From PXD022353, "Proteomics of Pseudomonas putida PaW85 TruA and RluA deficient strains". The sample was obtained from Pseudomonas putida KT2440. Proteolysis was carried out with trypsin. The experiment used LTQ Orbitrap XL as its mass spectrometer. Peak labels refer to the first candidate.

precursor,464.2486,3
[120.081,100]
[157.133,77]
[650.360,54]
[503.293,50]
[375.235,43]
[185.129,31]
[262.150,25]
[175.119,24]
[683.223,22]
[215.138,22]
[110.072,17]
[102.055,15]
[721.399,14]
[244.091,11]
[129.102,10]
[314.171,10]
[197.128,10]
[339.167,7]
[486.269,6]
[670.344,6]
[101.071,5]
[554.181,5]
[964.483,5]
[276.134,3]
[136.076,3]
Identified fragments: imm. Q (101.071), imm. E (102.055), imm. F (120.081), a2 (157.133), y1 (175.119), b2 (185.129), internal-NE (244.091), y2 (262.150), internal-FQ (276.134), b3 (314.171), y3 (375.235), y4-NH3 (486.269), y4 (503.293), y5 (650.360), b6 (670.344), y6 (721.399), y8 (964.483)
Likeliest peptide: AIEINEAFQISR
P(correct): 99%
Mods: none
Elemental formula: C61H99N17O20
Calculated monoisotopic mass: 1389.7252 Da
Precursor error: -0.9 ppm
Explained intensity: 83%
Protein: Probable malate:quinone oxidoreductase 2 (mqo2, Q88NF9)
Observed mass: 1389.724 Da
Order taken from the database: A1-I2, N5-E6